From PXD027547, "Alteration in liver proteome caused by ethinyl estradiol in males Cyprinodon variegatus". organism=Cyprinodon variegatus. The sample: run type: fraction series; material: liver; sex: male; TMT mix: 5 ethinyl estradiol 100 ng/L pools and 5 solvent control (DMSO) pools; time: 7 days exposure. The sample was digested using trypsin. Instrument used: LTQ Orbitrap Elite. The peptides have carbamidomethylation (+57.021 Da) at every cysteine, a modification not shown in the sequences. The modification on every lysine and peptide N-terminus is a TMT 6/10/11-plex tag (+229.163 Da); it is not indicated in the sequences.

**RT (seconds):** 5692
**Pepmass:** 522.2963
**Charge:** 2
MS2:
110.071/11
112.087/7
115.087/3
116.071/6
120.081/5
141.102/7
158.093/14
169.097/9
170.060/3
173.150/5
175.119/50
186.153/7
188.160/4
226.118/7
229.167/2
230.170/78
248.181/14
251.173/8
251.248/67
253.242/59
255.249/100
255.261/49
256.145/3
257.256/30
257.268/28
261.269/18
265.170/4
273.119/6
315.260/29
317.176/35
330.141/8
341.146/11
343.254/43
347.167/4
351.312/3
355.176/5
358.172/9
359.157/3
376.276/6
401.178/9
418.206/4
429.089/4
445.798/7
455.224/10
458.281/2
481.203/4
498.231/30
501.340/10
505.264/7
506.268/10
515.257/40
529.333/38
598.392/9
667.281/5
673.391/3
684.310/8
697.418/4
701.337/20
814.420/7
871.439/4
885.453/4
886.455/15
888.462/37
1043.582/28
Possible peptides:
1) LWPAGDR, confident, 99%
Calculated mass: 1042.5763 Da
Share of listed intensity explained: 43%
Bonds covered: 5 of 6
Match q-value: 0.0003
Source protein: PurE domain-containing protein (A0A3Q2CUQ0)
Organism: Cyprinodon variegatus
Explained peaks:
175.119,y1
347.167,y3
418.206,y4
515.257,y5
701.337,y6
343.254,b1
529.333,b2
697.418,b4
158.093,y1-NH3
273.119,y2-NH3
330.141,y3-NH3
401.178,y4-NH3
498.231,y5-NH3
684.310,y6-NH3
315.260,a1
501.340,a2
598.392,a3
1043.582,parent
226.118,internal-PAG
341.146,internal-PAGD
355.176,internal-WPA
112.087,immonium R-NH3
230.170,cleaved tag